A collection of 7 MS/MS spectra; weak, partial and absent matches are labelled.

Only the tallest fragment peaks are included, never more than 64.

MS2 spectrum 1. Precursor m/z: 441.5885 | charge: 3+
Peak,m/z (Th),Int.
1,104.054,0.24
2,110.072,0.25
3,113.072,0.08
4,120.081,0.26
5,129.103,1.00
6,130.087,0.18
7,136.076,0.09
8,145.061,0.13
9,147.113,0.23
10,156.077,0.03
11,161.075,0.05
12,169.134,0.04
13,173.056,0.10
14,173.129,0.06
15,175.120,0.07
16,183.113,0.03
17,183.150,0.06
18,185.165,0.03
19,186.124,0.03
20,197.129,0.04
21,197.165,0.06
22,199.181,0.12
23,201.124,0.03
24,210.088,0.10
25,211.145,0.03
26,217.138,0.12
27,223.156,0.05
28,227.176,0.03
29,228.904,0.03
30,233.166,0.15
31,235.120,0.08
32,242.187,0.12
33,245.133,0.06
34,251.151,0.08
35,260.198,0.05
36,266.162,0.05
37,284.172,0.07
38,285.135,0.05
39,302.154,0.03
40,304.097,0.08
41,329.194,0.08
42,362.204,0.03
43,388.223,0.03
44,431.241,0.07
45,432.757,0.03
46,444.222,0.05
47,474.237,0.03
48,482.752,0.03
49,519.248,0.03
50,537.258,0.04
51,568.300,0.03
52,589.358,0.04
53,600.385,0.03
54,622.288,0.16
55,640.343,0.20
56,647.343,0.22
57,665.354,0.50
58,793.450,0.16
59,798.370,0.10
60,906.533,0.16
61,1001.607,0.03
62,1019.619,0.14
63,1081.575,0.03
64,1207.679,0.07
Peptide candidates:
* KIC(cam)K(cam)FTEVLK (0.30)
* KIC(cam)KFTE(cam)VLK (0.20)
Positional isomers that this scan does not fully resolve.
Observed mass: 1321.744 Da
Fragment ions, assuming the first: 120.081 = Imm-F | 129.103 = y(1)-H2O | 130.087 = y(1)-NH3 | 147.113 = y(1) | 242.187 = b(2) | 260.198 = y(2) | 474.237 = b(7)-NH3++ | 482.752 = b(7)++ | 589.358 = y(5) | 1081.575 = y(8)

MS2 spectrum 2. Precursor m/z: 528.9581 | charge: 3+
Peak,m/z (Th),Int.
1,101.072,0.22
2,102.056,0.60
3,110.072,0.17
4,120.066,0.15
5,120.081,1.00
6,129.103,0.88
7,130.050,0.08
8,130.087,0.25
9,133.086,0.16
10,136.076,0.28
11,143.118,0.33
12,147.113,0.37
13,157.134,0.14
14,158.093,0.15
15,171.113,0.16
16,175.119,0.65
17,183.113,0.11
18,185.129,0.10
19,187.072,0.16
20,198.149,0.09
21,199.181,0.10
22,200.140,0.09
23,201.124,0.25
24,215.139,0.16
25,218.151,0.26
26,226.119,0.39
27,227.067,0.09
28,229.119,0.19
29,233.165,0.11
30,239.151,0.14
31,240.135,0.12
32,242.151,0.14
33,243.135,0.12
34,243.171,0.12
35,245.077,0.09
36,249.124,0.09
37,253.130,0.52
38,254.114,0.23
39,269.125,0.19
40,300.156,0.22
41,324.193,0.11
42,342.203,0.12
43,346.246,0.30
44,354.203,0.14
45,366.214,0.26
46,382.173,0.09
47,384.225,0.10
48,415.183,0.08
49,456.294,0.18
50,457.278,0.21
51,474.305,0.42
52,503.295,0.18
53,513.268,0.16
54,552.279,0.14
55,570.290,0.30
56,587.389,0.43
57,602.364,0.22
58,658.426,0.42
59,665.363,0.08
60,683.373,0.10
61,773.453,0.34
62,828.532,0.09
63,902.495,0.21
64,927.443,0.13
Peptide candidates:
* (fo)-NKLEGLEDALQKAK (0.90)
Calculated monoisotopic mass: 1583.8519 Da
Observed mass: 1583.852 Da
Order not fixed by the main ion series: N1-K2
Fragment ions: 101.072 = Imm-Q | 102.056 = Imm-E | 129.103 = y(1)-H2O | 130.087 = y(1)-NH3 | 136.076 = b(2)++ | 147.113 = y(1) | 200.140 = y(2)-H2O | 201.124 = y(2)-NH3 | 218.151 = y(2) | 253.130 = b(2)-H2O | 254.114 = b(2)-NH3 | 300.156 = internal LEG | 346.246 = y(3) | 366.214 = b(3)-H2O | 384.225 = b(3) | 415.183 = internal GLED | 456.294 = y(4)-H2O | 457.278 = y(4)-NH3 | 474.305 = y(4) | 513.268 = b(4) | 552.279 = b(5)-H2O | 570.290 = b(5) | 587.389 = y(5) | 658.426 = y(6) | 665.363 = b(6)-H2O | 683.373 = b(6) | 773.453 = y(7) | 902.495 = y(8) | 927.443 = b(8)

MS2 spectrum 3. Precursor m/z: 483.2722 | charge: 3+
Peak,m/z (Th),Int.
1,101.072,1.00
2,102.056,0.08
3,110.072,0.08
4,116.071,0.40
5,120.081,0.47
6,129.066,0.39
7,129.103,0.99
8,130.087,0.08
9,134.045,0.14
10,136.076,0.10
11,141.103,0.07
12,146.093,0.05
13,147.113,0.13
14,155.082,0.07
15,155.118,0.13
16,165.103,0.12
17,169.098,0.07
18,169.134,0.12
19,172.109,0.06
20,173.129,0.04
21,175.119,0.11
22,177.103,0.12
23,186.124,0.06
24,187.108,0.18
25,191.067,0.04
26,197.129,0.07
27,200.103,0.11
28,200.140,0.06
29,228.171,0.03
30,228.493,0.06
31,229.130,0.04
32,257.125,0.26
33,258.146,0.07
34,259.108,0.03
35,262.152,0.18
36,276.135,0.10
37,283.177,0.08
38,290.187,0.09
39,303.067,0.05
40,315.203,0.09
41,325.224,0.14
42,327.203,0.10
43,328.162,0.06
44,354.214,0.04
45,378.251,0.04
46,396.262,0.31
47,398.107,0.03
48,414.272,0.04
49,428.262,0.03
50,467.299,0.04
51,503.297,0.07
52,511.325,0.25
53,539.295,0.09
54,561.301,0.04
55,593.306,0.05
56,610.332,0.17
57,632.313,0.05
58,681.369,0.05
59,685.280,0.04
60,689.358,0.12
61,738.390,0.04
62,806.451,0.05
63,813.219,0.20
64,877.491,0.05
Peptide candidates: no peptide assigned
Observed mass: 1446.795 Da

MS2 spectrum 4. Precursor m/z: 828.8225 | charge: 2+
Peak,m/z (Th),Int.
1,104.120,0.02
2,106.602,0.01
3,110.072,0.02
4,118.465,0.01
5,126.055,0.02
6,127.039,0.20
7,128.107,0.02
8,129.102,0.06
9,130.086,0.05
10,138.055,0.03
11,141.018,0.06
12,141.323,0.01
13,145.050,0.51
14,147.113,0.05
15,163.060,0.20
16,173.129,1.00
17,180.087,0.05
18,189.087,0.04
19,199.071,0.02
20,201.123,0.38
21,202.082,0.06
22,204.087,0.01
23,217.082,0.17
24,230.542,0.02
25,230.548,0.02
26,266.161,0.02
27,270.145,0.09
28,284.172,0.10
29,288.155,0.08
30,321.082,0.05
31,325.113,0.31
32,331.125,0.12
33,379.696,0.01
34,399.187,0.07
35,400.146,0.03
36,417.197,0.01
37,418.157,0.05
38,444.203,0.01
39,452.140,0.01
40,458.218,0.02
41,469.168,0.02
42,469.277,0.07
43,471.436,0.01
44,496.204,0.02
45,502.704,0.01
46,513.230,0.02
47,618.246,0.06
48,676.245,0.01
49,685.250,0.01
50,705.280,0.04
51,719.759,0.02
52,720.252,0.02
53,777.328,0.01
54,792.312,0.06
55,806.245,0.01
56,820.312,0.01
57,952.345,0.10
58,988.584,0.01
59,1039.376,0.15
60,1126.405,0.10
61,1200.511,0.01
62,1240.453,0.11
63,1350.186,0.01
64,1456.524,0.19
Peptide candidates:
* SISENSSC(cam)SSC(cam)C(pam)HK (0.90)
Calculated monoisotopic mass: 1655.6338 Da
Observed mass: 1655.630 Da
Order not fixed by the main ion series: S1-I2
Fragment ions: 110.072 = Imm-H | 129.102 = y(1)-H2O | 130.086 = y(1)-NH3 | 147.113 = y(1) | 173.129 = a(2) | 189.087 = internal SE-CO | 199.071 = internal SE-H2O | 201.123 = b(2) | 202.082 = internal NS | 217.082 = internal SE | 266.161 = y(2)-H2O | 270.145 = b(3)-H2O | 284.172 = y(2) | 288.155 = b(3) | 331.125 = internal SEN | 399.187 = b(4)-H2O | 417.197 = b(4) | 418.157 = internal SENS | 458.218 = y(3) | 513.230 = b(5)-H2O | 618.246 = y(4) | 676.245 = y(11)-H2O++ | 685.250 = y(11)++ | 705.280 = y(5) | 719.759 = y(12)-H2O++ | 720.252 = y(12)-NH3++ | 792.312 = y(6) | 820.312 = precursor-NH3++ | 952.345 = y(7) | 1039.376 = y(8) | 1126.405 = y(9) | 1240.453 = y(10) | 1456.524 = y(12)

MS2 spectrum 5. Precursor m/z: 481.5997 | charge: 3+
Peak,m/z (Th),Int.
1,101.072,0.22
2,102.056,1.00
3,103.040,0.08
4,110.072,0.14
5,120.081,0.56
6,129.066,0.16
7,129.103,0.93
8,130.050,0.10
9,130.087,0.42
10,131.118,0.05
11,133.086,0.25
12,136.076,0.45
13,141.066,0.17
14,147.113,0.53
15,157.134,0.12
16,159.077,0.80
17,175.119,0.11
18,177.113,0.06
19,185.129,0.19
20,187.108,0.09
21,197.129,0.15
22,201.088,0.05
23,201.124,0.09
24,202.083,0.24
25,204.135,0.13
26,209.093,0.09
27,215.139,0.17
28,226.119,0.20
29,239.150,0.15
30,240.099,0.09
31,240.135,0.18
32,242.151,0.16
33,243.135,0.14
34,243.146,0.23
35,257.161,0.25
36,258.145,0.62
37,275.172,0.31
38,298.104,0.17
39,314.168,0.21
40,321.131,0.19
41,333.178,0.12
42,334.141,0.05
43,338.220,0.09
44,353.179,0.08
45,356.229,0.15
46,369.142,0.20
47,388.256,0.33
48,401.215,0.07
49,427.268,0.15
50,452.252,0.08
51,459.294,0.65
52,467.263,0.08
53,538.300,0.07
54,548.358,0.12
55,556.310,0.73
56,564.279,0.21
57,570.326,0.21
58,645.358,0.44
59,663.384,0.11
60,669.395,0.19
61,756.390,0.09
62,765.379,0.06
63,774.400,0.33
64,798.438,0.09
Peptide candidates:
* NKLAELEE(cam)ALQK (0.75)
Observed mass: 1441.777 Da
Fragment ions: 101.072 = Imm-Q | 102.056 = Imm-E | 129.103 = y(1)-H2O | 130.087 = y(1)-NH3 | 147.113 = y(1) | 226.119 = b(2)-NH3 | 243.146 = b(2) | 257.161 = y(2)-H2O | 258.145 = y(2)-NH3 | 275.172 = y(2) | 338.220 = b(3)-H2O | 356.229 = b(3) | 388.256 = y(3) | 427.268 = b(4) | 459.294 = y(4) | 538.300 = b(5)-H2O | 556.310 = b(5) | 645.358 = y(5) | 669.395 = b(6) | 756.390 = y(6)-H2O | 774.400 = y(6) | 798.438 = b(7)

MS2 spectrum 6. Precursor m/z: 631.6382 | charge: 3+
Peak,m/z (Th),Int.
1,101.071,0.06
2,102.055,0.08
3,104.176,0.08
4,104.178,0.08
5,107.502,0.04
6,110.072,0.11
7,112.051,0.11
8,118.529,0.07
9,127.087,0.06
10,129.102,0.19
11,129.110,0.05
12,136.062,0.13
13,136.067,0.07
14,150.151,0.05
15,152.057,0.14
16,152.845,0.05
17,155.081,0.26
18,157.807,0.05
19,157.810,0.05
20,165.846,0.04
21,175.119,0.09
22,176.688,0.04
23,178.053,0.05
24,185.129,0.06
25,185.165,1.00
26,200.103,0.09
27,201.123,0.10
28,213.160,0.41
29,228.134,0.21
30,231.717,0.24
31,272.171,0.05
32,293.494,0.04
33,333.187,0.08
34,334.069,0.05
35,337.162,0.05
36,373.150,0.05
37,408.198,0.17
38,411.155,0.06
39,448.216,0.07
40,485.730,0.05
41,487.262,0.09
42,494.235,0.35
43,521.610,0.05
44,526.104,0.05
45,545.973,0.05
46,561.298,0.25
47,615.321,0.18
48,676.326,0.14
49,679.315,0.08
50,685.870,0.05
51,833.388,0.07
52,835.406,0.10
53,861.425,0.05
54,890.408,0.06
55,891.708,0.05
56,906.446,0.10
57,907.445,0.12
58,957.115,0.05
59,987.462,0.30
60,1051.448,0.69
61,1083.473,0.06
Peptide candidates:
* GAVEAAHQAAPGW(diox)GAQSPR (0.90)
Calculated monoisotopic mass: 1891.8925 Da
Observed mass: 1891.893 Da
Order not fixed by the main ion series: G1-V3, E4-A9, G14-A15, Q16-S17
Fragment ions: 101.071 = a(2) | 102.055 = Imm-E | 110.072 = Imm-H | 175.119 = y(1) | 228.134 = b(3) | 272.171 = y(2) | 337.162 = internal AHQ | 373.150 = internal PGW(diox) | 408.198 = y(7)-H2O++ | 487.262 = y(4) | 494.235 = y(9)++ | 615.321 = y(6) | 833.388 = y(7) | 835.406 = b(9) | 890.408 = y(8) | 906.446 = b(10) | 987.462 = y(9)

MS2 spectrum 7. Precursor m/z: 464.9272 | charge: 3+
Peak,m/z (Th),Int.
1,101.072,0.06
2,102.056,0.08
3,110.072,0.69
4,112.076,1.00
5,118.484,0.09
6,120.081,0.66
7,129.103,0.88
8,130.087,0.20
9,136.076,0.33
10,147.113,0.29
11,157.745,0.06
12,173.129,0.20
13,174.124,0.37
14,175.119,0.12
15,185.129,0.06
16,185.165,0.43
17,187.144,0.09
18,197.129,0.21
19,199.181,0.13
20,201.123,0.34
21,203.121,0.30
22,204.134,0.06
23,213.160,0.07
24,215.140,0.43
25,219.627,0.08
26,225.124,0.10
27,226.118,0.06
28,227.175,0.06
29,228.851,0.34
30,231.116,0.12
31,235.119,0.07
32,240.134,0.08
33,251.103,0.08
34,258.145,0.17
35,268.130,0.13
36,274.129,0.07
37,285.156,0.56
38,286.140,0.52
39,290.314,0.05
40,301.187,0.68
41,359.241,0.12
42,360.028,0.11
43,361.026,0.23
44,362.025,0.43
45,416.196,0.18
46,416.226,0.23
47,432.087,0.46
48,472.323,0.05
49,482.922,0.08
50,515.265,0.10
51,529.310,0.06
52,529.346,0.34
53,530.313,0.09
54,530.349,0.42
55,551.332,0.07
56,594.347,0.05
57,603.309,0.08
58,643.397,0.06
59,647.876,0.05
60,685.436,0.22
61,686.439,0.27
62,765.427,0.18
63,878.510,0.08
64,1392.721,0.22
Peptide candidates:
* K(fo)QMVIDVLHPGK (0.90)
Calculated monoisotopic mass: 1391.7595 Da
Observed mass: 1391.760 Da
Order not fixed by the main ion series: K1-Q2, D6-V7
Fragment ions: 101.072 = Imm-Q | 110.072 = Imm-H | 129.103 = a(1) | 130.087 = y(1)-NH3 | 147.113 = y(1) | 204.134 = y(2) | 219.627 = y(4)++ | 268.130 = b(2)-NH3 | 285.156 = b(2) | 301.187 = y(3) | 416.196 = b(3) | 515.265 = b(4) | 551.332 = y(5) | 765.427 = y(7) | 878.510 = y(8)

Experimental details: This one is from Mus musculus. Proteolysis was carried out with trypsin. The experiment used Q Exactive HF as its mass spectrometer. Note that fragments of known charge are reported as if singly charged.